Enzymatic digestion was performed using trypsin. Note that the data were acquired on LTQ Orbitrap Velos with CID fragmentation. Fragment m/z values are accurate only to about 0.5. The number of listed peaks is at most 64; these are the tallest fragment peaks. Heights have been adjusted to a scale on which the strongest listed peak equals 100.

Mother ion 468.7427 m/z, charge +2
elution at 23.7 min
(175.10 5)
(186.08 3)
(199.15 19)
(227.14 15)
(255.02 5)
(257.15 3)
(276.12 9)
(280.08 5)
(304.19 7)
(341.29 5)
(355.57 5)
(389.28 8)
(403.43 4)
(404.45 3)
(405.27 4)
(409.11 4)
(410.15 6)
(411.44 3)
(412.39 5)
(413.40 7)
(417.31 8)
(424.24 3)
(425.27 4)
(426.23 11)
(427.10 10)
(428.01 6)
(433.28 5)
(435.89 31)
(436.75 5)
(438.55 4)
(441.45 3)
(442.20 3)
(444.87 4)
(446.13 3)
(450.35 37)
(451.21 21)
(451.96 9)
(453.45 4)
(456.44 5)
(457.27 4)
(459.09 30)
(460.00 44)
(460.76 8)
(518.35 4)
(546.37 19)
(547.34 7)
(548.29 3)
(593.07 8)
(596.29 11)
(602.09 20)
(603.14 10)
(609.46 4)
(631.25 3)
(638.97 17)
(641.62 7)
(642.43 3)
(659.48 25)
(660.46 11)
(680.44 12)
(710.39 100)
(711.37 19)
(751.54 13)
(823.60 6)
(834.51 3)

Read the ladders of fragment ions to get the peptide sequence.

The precursor's neutral mass is 935.471 Da, given m/z 468.7427 and charge 2+.

Take water plus a proton (19.018) as the start and read the y series from the C-terminus:
y1 175.10: +156.08 = R
y2 304.19: +129.09 = E
y4 596.29: +292.10 = possibly E + Y (order not shown)
y5 710.39: +114.10 = N
From: last y ion; to: whole peptide (MH+); difference: 226.09 = possibly E + P, or L/I + L/I (order not shown)

b ladder, starting at 1.007 for a proton, read from the N-terminus:
b2 227.14: +226.13 = possibly E + P, or L/I + L/I (order not shown)
b3 341.29: +114.15 = N

What the steps support is [226.13]N[292.10]ER; they leave the rest open.

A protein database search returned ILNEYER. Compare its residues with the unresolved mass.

IL accounts for the 226.13 gap (calc. 226.168).
EY accounts for the 292.10 gap (calc. 292.106).
Whole peptide: calculated 935.471 Da, measured 935.471.

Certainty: strong, 90%
Fragment ions: 175.10 y1, 199.15 a2, 227.14 b2, 304.19 y2, 341.29 b3, 460.00 precursor-18(2+), 596.29 y4, 710.39 y5, 711.37 y5 13C